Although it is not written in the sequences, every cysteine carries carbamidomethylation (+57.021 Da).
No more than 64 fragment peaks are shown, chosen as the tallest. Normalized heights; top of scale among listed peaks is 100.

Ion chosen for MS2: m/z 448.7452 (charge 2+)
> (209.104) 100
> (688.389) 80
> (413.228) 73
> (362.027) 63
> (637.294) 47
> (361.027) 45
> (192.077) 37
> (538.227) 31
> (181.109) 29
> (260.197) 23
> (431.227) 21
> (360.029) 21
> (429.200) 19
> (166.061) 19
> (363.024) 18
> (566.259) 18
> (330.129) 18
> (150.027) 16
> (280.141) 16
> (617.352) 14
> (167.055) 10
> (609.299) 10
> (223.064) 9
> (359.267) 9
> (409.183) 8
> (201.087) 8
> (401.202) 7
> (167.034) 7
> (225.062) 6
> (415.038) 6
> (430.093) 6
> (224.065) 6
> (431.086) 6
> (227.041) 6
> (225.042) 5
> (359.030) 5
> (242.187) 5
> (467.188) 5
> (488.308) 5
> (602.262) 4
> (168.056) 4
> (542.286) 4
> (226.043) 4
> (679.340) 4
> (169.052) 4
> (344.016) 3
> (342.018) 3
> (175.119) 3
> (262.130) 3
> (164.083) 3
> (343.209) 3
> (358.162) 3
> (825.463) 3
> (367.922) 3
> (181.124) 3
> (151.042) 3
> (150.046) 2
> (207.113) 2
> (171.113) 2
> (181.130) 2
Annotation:
260.197 → y2
359.267 → y3
488.308 → y4
617.352 → y5
688.389 → y6
413.228 → y7++
209.104 → b2
280.141 → b3
409.183 → b4
538.227 → b5
637.294 → b6
242.187 → y2-H2O
262.130 → b3-H2O
181.109 → a2
609.299 → a6
201.087 → internal-AE
330.129 → internal-AEE
358.162 → internal-EEV
429.200 → internal-AEEV
467.188 → internal-HAEE
ID: AHAEEVIK
Posterior probability: 99%
Alternative assignments: none
Formula: C39H65N11O13; Calculated monoisotopic mass: 895.4763 Da; Precursor mass error: -0.5 ppm; Matched intensity: 56%; Cleavages seen: 6 of 7; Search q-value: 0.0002; Taxon: Aquifex aeolicus; Measured neutral mass: 895.476 Da; Order not fixed by the main ion series: I7-K8

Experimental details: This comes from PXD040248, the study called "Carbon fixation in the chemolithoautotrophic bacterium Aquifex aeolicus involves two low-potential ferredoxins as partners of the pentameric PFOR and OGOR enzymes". The sample material stems from Aquifex aeolicus. Conditions of this sample: strain: VF5; material: cells; medium: SME mineral medium with thiosulfate under H2/CO2; time: late exponential phase; extract: total protein extract (5% SDS), S-Trap digestion. The proteins had been digested by trypsin. Setup: Q Exactive, HCD.